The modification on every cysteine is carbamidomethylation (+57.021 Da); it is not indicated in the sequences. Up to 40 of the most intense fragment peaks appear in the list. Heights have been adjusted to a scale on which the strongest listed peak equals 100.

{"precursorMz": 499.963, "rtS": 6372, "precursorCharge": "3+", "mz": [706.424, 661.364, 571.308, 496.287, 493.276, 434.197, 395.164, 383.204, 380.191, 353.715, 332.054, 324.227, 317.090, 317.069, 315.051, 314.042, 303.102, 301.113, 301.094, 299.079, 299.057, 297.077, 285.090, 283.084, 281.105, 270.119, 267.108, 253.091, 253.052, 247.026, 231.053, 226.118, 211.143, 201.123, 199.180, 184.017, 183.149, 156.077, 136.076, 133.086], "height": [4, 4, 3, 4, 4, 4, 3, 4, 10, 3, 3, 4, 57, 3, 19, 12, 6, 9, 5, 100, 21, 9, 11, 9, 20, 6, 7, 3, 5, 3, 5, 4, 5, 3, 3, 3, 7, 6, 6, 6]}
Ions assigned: 156.077 y1, 270.119 y2, 383.204 y3, 496.287 y4, 706.424 y6, 353.715 y6^2, 267.108 b2, 380.191 b3, 493.276 b4, 253.091 y2-17, 661.364 b6-18
Interpretation: EHLLVSIPLLINH (fairly high, 90%)
Formula: C70H116N18O18
Calculated monoisotopic mass: 1496.8715 Da
Matched intensity: 14%
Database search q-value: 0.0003
Protein's organism: Homo sapiens
Cleavage: one end was not made by the enzyme

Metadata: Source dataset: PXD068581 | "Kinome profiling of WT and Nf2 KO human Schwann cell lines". The material is from Homo sapiens. Sample details: strain: hTERT ipn02.3 2lambda Schwann cell line; material: cultured Schwann cells; genotype: NF2 knockout; clone: NF2 knockout clone 3; medium: DMEM with 10% fetal bovine serum; extract: multiplexed kinase inhibitor bead (MIB) enrichment. Enzyme used for proteolysis: trypsin. Acquisition details: instrument Q Exactive HF, fragmentation HCD.